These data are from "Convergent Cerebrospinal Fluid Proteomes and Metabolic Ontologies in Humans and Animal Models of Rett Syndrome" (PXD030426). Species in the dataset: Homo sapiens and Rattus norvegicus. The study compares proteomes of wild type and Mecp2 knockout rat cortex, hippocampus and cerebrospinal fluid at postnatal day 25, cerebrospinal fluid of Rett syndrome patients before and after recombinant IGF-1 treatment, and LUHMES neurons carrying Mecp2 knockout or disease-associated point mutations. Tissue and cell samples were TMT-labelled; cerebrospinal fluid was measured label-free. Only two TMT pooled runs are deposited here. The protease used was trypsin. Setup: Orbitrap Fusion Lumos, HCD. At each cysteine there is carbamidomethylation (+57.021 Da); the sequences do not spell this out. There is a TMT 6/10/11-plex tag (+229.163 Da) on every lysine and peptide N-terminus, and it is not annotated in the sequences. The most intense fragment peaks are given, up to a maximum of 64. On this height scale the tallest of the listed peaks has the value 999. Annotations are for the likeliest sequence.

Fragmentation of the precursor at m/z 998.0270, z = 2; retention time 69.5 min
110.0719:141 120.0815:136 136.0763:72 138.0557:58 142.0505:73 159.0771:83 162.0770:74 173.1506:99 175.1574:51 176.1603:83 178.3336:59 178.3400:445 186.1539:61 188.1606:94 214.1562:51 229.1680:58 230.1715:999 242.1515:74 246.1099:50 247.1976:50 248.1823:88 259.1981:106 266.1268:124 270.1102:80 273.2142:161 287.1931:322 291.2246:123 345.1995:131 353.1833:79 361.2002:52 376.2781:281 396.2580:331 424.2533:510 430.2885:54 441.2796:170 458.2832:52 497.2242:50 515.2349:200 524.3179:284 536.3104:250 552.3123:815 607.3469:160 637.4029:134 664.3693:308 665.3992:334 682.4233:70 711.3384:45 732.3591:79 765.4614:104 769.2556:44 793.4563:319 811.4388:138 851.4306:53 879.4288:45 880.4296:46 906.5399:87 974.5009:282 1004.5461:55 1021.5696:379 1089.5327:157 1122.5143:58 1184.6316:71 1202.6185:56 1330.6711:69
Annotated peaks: 376.2781 -> y1+; 536.3104 -> y2+; 607.3469 -> y3+; 664.3693 -> y4+; 811.4388 -> y5+; 974.5009 -> y6+; 1089.5327 -> y7+; 1202.6185 -> y8+; 1330.6711 -> y9+; 287.1931 -> b1+; 424.2533 -> b2+; 552.3123 -> b3+; 665.3992 -> b4+; 793.4563 -> b5+; 906.5399 -> b6+; 1021.5696 -> b7+; 1184.6316 -> b8+; 1004.5461 -> b7-NH3+; 259.1981 -> a1+; 396.2580 -> a2+; 524.3179 -> a3+; 637.4029 -> a4+; 765.4614 -> a5+; 214.1562 -> int(QL-CO); 242.1515 -> int(QL); 266.1268 -> int(HQ); 110.0719 -> imm H; 120.0815 -> imm F; 136.0763 -> imm Y; 230.1715 -> cleaved tag
Putative peptide: GHQLQLDYFGACK, 99%
Modifications: only the fixed ones
Error: -2.8 ppm
Order not shown by the fragments: none